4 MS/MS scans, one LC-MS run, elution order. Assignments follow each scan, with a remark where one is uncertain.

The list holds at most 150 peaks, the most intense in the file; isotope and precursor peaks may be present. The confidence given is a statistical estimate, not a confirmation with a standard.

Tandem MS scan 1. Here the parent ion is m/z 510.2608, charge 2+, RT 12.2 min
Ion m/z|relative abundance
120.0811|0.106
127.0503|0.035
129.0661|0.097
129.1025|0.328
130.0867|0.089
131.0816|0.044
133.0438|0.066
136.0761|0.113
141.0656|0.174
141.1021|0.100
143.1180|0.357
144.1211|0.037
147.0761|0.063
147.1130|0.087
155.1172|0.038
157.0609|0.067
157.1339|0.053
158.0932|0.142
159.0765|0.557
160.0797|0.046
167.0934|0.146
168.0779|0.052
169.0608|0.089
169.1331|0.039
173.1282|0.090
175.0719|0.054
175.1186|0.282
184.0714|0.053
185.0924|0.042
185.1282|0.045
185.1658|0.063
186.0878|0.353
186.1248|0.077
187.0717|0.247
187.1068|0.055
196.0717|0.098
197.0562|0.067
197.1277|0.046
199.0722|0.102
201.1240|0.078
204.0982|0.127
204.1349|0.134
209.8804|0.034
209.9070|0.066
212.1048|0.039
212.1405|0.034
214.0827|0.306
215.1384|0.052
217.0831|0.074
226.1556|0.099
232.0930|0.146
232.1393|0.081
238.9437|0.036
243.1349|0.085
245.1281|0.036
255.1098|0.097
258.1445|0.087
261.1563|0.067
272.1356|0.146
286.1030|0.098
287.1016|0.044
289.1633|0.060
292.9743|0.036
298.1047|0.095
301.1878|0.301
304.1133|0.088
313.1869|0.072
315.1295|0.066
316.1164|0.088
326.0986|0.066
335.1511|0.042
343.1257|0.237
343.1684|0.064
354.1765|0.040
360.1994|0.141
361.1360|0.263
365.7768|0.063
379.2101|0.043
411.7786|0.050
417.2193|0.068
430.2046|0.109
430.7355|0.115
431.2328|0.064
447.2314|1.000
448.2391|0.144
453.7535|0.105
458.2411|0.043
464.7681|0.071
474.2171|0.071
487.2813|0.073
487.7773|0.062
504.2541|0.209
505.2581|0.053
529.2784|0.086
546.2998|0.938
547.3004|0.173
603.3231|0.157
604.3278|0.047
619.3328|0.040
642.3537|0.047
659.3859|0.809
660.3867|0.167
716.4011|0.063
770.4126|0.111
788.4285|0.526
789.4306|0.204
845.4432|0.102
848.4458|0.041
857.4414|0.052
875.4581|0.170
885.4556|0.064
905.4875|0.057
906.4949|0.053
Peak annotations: SA-CO internal = 131.0816, SA-H2O internal = 141.0656, y1-NH3 = 158.0932, SA internal = 159.0765, SA internal isotope = 160.0797, y1 = 175.1186, AN internal = 186.0878, VS internal = 187.1068, SE-H2O internal = 199.0722, a2 = 204.0982, b2-H2O = 214.0827, EL-CO internal = 215.1384, SE internal = 217.0831, b2 = 232.0930, EL internal = 243.1349, VSA internal = 258.1445, y2-NH3 = 272.1356, y2 = 289.1633, b3-H2O = 343.1257, y3 = 360.1994, b3 = 361.1360, y4-NH3 = 430.2046, y4 = 447.2314, y4 isotope = 448.2391, b4 = 474.2171, y5-NH3 = 529.2784, y5 = 546.2998, y5 isotope = 547.3004, y6-NH3 = 642.3537, y6 = 659.3859, y6 isotope = 660.3867, y7-H2O = 770.4126, y7 = 788.4285, y7 isotope = 789.4306, y8-H2O = 857.4414, y8 = 875.4581
Interpretation: [Carbamidomethyl]-SSELVSANR (0.85)

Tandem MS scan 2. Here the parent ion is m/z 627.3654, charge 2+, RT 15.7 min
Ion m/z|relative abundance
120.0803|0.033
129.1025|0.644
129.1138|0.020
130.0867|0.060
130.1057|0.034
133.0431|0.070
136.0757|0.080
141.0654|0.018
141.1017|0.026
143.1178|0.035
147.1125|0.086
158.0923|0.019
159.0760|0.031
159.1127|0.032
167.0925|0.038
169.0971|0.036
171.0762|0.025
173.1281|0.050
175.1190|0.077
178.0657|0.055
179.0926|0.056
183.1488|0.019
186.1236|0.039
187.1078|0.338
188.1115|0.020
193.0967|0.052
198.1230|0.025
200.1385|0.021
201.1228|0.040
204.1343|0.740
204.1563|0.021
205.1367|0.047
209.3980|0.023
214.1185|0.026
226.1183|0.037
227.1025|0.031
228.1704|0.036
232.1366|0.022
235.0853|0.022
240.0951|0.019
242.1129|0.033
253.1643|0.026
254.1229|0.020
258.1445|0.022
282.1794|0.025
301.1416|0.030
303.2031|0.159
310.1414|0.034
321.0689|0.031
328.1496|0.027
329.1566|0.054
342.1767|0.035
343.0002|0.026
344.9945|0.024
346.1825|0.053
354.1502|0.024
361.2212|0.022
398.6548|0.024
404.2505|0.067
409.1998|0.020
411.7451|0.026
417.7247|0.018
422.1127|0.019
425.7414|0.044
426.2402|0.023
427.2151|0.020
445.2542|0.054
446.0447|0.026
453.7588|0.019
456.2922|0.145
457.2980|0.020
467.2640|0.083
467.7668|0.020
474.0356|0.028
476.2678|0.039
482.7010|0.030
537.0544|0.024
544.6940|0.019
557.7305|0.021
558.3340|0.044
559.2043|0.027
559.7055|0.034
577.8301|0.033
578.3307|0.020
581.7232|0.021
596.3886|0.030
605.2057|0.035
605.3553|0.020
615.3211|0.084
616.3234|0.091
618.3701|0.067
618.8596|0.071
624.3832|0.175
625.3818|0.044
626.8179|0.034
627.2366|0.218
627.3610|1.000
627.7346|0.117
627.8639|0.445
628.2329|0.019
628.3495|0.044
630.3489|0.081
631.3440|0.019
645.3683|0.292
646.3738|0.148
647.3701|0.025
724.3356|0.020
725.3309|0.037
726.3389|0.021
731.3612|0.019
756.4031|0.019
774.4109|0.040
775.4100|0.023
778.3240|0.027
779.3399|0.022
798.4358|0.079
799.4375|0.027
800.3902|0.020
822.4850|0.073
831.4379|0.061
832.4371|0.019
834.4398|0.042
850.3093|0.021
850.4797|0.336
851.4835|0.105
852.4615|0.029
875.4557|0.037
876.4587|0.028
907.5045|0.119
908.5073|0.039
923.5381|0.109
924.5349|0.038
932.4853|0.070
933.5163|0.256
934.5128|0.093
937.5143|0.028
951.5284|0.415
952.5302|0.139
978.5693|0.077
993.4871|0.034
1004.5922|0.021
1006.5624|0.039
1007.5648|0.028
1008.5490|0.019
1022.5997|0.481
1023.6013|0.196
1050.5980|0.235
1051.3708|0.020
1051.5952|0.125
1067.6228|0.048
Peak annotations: no ion series assigned
Interpretation: no confident match

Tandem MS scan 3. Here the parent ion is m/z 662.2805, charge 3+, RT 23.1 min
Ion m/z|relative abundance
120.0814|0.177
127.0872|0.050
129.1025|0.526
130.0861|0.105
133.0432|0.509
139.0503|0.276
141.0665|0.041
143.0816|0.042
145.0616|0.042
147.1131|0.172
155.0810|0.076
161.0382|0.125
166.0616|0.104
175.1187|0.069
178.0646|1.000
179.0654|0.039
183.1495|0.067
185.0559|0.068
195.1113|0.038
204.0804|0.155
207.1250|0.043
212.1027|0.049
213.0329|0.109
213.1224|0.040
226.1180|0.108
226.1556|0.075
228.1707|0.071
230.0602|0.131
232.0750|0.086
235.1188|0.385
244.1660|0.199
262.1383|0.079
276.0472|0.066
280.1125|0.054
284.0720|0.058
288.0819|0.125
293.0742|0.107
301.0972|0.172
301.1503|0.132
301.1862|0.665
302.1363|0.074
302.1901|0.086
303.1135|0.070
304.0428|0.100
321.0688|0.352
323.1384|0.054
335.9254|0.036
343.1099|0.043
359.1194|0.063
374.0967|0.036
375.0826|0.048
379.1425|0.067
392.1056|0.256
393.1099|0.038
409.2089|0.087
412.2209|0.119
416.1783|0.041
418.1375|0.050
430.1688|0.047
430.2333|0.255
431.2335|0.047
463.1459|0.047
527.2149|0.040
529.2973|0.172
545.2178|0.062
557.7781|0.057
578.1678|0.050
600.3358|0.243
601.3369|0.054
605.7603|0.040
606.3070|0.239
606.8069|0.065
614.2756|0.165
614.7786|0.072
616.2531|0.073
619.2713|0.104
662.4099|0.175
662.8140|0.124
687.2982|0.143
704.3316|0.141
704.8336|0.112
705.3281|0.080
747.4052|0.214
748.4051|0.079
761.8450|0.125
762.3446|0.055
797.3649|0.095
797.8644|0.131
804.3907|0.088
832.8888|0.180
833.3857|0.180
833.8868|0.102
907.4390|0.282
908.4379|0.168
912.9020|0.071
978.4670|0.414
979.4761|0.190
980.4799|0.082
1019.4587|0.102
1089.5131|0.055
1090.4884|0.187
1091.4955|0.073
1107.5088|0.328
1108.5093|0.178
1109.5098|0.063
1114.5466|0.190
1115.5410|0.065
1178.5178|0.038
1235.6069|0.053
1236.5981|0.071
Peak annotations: F immonium = 120.0814, GP-CO internal = 127.0872, y1-H2O = 129.1025, y1-NH3 = 130.0861, a1 = 133.0432, AA internal = 143.0816, y1 = 147.1131, GP internal = 155.0810, C[Carbamidomethyl]A-CO internal = 204.0804, y2-H2O = 226.1556, C[Carbamidomethyl]A internal = 232.0750, y2 = 244.1660, DD[Carbamidomethyl] internal = 288.0819, a2 = 293.0742, D[Carbamidomethyl]K internal = 301.1503, y3 = 301.1862, y3 isotope = 302.1901, C[Carbamidomethyl]AA internal = 303.1135, b2 = 321.0688, ADD[Carbamidomethyl] internal = 359.1194, b3-H2O = 374.0967, AC[Carbamidomethyl]F internal = 379.1425, b3 = 392.1056, b3 isotope = 393.1099, y4-H2O = 412.2209, DD[Carbamidomethyl]K internal = 416.1783, C[Carbamidomethyl]AAD internal = 418.1375, y4 = 430.2333, y4 isotope = 431.2335, b4 = 463.1459, y5 = 529.2973, DD[Carbamidomethyl]KE internal = 545.2178, b5 = 578.1678, y6 = 600.3358, y6 isotope = 601.3369, y12 2+ = 704.3316, y12 2+ isotope = 704.8336, y7 = 747.4052, y7 isotope = 748.4051, y13 2+ = 761.8450, y13 2+ isotope = 762.3446, y14 2+ = 797.3649, y14 2+ isotope = 797.8644, y15 2+ = 832.8888, y15 2+ isotope = 833.3857, y15 2+ 2nd isotope = 833.8868, y8 = 907.4390, y8 isotope = 908.4379, y16 2+ = 912.9020, y9 = 978.4670, y9 isotope = 979.4761, y9 2nd isotope = 980.4799, y10-H2O = 1089.5131, y10-NH3 = 1090.4884, y10-NH3 isotope = 1091.4955, y10 = 1107.5088, y10 isotope = 1108.5093, y10 2nd isotope = 1109.5098, y11 = 1235.6069
Interpretation: C[Carbamidomethyl]C[Carbamidomethyl]AADD[Carbamidomethyl]KEAC[Carbamidomethyl]FAVEGPK (0.85)

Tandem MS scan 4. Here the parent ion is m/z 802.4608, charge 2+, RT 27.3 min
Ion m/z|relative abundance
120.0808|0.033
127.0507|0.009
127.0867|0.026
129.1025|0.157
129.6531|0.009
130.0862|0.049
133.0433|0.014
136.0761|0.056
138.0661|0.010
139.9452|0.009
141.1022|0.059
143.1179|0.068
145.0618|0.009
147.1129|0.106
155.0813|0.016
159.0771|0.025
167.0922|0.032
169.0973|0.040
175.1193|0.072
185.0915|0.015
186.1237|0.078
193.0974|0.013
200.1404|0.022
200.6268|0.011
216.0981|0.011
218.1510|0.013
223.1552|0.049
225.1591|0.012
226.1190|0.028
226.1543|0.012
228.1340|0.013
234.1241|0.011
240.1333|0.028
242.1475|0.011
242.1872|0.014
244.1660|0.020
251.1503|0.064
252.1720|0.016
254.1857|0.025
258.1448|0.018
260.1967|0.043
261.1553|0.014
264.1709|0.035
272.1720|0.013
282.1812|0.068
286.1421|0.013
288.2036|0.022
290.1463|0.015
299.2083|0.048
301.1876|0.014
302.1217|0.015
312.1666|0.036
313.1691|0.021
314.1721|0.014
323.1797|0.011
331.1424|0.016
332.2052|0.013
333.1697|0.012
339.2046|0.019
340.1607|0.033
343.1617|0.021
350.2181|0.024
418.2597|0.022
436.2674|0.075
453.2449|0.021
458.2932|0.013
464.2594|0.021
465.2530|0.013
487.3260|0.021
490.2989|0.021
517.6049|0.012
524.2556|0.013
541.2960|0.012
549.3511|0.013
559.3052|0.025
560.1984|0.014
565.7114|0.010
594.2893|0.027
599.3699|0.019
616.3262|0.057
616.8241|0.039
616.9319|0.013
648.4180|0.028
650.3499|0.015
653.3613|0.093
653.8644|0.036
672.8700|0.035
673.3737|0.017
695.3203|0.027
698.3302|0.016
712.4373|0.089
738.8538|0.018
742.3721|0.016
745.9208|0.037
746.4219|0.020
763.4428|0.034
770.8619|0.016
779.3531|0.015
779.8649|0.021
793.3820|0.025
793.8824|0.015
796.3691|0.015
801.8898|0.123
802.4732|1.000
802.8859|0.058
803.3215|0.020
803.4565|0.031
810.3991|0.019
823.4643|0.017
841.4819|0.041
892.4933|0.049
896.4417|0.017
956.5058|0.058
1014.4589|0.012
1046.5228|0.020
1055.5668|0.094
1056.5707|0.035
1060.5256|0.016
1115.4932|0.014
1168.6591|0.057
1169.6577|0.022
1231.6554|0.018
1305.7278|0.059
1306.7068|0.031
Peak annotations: y1-H2O = 129.1025, y1-NH3 = 130.0862, y1 = 147.1129, y2-H2O = 242.1872, y2 = 260.1967, b2-NH3 = 282.1812, b2 = 299.2083, PQN internal = 340.1607, HLV internal = 350.2181, b3-H2O = 418.2597, b3 = 436.2674, PQNL internal = 453.2449, y4 = 487.3260, b4 = 549.3511, b9 2+ = 559.3052, b10 2+ = 616.3262, b10 2+ isotope = 616.8241, b5 = 648.4180, y11 2+ = 653.3613, y11 2+ isotope = 653.8644, b11 2+ = 672.8700, b11 2+ isotope = 673.3737, y6 = 712.4373, y12 2+ = 745.9208, y12 2+ isotope = 746.4219, b6 = 763.4428, y7-H2O = 823.4643, y7 = 841.4819, b7 = 892.4933, y8 = 956.5058, y9 = 1055.5668, y9 isotope = 1056.5707, y10 = 1168.6591, y10 isotope = 1169.6577, b10 = 1231.6554, y11 = 1305.7278
Interpretation: LK[Carbamidomethyl]HLVDEPQNLIK (0.60); or [Carbamidomethyl]-LKHLVDEPQNLIK (0.15)

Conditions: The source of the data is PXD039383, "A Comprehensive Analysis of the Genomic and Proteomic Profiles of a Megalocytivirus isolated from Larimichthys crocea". Sample from Megalocytivirus sp. Genome sequencing and label-free proteomics of a megalocytivirus strain isolated from large yellow croaker, aimed at cataloguing the viral proteins. One run analyses the supernatant of virus-infected MFF-1 cells and one analyses sucrose-gradient purified virions. Conditions of this sample: strain: FD201807; material: supernatant of virus-infected cells; genome: OQ475017. The peptides result from digestion with trypsin. The measurements used Q Exactive HF as the mass spectrometer and HCD for fragmentation.